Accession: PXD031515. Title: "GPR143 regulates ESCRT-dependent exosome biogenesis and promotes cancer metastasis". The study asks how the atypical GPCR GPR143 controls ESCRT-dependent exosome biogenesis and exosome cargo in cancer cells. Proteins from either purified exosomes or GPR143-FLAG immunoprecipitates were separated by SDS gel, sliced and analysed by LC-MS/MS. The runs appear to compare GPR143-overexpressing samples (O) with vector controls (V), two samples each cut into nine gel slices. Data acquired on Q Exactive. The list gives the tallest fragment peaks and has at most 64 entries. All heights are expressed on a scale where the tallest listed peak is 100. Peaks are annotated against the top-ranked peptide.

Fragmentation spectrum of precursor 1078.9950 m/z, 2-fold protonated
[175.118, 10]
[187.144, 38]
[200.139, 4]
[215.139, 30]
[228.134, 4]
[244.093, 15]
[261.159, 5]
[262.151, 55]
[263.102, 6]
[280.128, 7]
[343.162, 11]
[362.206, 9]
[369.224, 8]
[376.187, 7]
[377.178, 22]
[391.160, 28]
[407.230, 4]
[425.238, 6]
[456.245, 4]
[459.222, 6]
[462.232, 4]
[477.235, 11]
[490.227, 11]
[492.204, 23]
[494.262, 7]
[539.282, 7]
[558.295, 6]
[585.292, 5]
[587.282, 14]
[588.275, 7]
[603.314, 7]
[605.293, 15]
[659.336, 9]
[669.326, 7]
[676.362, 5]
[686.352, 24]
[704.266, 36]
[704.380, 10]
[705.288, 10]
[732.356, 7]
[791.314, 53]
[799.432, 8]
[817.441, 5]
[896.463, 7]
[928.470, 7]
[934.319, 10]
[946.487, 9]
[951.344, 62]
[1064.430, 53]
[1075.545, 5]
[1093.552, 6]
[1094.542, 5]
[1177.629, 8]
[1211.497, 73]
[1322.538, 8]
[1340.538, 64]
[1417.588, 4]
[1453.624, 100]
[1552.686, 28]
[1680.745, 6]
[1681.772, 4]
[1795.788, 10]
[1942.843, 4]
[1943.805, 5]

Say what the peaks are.
175.118 y1, 262.151 y2, 377.178 y3, 492.204 y4, 791.314 y7, 951.344 y8, 1064.430 y9, 1211.497 y10, 1340.538 y11, 1453.624 y12, 1552.686 y13, 1680.745 y14, 1795.788 y15, 1942.843 y16, 215.139 b2, 362.206 b3, 477.235 b4, 605.293 b5, 817.441 b7, 946.487 b8, 1093.552 b9, 934.319 y8-NH3, 1322.538 y11-H2O, 459.222 b4-H2O, 587.282 b5-H2O, 686.352 b6-H2O, 799.432 b7-H2O, 928.470 b8-H2O, 1075.545 b9-H2O, 187.144 a2, 200.139 int QV-CO, 228.134 int QV, 244.093 int DQ, 261.159 int LF, 263.102 int FD, 343.162 int DQV, 376.187 int LFD, 391.160 int FDQ, 456.245 int DQVL, 490.227 int FDQV, 1094.542 b9 iso1, 1681.772 y14 iso1

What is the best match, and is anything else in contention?
TLFDQVLEFLC[Carbamidomethyl]SPDDDSR [secure, 99%]